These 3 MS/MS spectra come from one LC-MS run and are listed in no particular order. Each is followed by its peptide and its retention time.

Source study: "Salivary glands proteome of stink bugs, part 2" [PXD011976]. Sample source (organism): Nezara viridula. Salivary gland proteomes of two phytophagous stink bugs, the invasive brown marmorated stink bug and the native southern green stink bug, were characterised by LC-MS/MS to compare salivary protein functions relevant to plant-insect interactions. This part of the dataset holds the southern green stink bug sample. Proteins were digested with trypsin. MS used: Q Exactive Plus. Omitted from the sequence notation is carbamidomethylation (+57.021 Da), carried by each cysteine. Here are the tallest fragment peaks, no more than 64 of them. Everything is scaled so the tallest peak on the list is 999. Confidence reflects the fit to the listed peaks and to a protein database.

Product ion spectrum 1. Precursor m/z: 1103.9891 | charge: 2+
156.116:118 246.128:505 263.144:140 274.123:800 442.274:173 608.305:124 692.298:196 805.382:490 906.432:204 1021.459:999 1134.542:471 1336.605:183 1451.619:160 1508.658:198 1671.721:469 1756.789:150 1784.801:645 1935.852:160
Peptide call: REDYQLTDISDDGYLCLM (prob. 99%)
Assigned peaks:
246.13 internal LC-CO
263.14 y2
274.12 internal LC
692.30 b5
805.38 b6
906.43 b7
1021.46 b8
1134.54 b9
1336.61 b11
1451.62 b12
1508.66 b13
1671.72 b14
1784.80 b15
Recorded at 51.3 min

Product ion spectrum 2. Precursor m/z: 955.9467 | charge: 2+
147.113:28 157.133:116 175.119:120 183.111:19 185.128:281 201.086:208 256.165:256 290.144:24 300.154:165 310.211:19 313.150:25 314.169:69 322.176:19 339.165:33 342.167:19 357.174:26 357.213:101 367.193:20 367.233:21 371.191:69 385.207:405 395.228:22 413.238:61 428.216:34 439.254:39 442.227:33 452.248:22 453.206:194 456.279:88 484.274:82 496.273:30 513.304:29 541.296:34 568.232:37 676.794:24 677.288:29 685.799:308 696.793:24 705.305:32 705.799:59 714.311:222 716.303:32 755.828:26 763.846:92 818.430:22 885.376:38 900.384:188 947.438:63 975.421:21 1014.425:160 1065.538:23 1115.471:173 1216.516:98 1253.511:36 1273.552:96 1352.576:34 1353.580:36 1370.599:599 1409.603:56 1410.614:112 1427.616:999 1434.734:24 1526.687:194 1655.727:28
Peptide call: ALAEVGPGTTNGQFDYDR (prob. 99%)
Assigned peaks:
157.13 a2
175.12 y1
185.13 b2
201.09 internal AE
256.17 b3
290.14 y2
300.15 internal AEV
313.15 internal GPGT
314.17 internal LAE
357.17 internal AEVG
357.21 a4
367.19 b4-H2O
385.21 b4
413.24 internal LAEV
453.21 y3
456.28 a5
484.27 b5
513.30 a6
541.30 b6
568.23 y4
676.79 y12-H2O^2+
677.29 y12-NH3^2+
685.80 y12^2+
705.31 y13-H2O^2+
705.80 y13-NH3^2+
714.31 y13^2+
763.85 y14^2+
900.38 y7
947.44 precursor-NH3^2+
1014.43 y8
1115.47 y9
1216.52 y10
1273.55 y11
1352.58 y12-H2O
1353.58 y12-NH3
1370.60 y12
1409.60 y13-H2O
1427.62 y13
1526.69 y14
1655.73 y15
Recorded at 30.2 min

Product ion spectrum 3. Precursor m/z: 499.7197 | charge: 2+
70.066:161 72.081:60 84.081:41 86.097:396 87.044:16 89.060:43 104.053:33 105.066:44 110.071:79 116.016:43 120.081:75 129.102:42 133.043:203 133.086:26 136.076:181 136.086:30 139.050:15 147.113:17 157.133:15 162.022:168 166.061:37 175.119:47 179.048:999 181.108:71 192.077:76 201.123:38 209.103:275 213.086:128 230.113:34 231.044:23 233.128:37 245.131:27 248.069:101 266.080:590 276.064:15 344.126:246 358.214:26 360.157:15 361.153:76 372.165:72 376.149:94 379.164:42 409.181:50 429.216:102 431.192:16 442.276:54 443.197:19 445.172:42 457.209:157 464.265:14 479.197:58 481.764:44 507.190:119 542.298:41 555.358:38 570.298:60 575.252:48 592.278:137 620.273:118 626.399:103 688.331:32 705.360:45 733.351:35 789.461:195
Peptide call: YPDMILSC (prob. 98%)
Assigned peaks:
70.07 imm(P)
86.10 imm(L/I)
104.05 imm(M)
133.04 imm(C(cam))
136.08 imm(Y)
179.05 y1
201.12 internal LS
213.09 internal PD
233.13 a2
245.13 internal MI
248.07 y2-H2O
266.08 y2
344.13 internal PDM
358.21 internal MIL
360.16 internal DMI
361.15 y3-H2O
376.15 b3
379.16 y3
457.21 internal PDMI
479.20 a4
507.19 b4
570.30 internal PDMIL
592.28 a5
620.27 b5
705.36 a6
733.35 b6
Recorded at 37.8 min